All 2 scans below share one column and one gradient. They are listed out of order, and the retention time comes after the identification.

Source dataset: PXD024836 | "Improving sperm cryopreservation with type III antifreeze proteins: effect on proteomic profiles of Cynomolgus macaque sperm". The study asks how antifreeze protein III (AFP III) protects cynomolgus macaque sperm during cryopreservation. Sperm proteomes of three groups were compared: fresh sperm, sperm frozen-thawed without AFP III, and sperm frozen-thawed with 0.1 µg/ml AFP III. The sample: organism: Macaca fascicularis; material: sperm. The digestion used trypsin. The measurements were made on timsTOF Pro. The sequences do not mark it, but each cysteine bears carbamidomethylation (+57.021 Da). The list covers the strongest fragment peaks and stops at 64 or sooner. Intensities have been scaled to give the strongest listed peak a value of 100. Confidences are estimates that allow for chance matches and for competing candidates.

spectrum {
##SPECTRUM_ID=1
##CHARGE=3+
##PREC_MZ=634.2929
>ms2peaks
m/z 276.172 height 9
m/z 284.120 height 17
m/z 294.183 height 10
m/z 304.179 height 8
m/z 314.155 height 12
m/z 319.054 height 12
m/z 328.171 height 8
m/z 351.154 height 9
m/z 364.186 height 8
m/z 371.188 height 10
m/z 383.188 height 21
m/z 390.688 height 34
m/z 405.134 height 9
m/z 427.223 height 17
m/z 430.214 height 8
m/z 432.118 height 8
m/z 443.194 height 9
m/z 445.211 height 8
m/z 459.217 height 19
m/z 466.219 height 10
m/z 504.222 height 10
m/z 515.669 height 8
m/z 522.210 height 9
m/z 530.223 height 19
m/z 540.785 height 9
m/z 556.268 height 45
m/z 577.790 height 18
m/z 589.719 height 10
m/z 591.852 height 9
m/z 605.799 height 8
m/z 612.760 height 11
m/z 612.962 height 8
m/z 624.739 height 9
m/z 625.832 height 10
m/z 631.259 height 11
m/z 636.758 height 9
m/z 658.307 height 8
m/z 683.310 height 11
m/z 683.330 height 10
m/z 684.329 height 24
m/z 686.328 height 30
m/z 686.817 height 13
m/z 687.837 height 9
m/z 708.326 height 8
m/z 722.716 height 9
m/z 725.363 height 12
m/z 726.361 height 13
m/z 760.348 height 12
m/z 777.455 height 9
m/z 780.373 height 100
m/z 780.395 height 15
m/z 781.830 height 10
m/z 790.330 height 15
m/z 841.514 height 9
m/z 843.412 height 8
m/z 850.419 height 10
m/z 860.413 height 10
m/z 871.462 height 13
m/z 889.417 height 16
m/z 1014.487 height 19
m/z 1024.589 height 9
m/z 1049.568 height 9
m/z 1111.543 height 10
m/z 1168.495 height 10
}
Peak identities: 683.330: y6, 780.373: y7, 390.688: y7^2, 459.217: y8^2, 1014.487: y9, 1111.543: y10, 556.268: y10^2, 686.328: y12^2, 284.120: b3, 383.188: b4, 530.223: b5, 790.330: b7, 658.307: b12^2, 612.962: precursor-64^3
Top candidate: PADVM[Oxidation]PYPPHPPCPPGR, probability 99%
tR = 46.8 min

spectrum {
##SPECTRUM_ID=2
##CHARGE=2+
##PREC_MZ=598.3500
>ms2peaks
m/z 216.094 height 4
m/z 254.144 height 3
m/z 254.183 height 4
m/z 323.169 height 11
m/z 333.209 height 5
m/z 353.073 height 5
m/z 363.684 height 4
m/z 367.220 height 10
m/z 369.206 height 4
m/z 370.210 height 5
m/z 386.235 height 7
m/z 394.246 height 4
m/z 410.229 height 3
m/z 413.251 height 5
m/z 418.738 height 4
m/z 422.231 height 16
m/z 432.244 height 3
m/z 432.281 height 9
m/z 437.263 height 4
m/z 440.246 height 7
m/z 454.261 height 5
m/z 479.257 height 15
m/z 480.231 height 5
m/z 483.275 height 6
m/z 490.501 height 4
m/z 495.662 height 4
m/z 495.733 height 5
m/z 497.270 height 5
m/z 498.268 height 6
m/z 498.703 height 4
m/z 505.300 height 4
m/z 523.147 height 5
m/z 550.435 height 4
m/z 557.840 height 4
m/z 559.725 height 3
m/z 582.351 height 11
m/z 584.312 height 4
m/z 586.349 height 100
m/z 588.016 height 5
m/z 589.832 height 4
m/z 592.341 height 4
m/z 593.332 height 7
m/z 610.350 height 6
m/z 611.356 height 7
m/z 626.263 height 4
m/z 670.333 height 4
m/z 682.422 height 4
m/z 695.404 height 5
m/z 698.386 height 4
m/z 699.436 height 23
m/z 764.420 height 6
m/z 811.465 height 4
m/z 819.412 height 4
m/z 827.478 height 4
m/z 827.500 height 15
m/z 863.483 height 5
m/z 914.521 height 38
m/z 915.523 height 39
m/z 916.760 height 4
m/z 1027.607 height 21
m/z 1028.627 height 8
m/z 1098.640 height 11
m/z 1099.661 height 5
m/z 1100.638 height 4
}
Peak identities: 333.209: y3, 432.281: y4, 586.349: y6, 699.436: y7, 827.500: y8, 914.521: y9, 1027.607: y10, 1098.640: y11, 369.206: b4, 497.270: b5, 610.350: b6, 764.420: b8, 863.483: b9, 505.300: y10-18^2, 479.257: b5-18, 592.341: b6-18, 593.332: b6-17, 254.183: a3, 582.351: a6, 589.832: precursor-17^2, 216.094: int SQ, 440.246: int PGVSV, 915.523: y9 iso1
Top candidate: PAISQIPGVSVK, probability 99%
tR = 58.8 min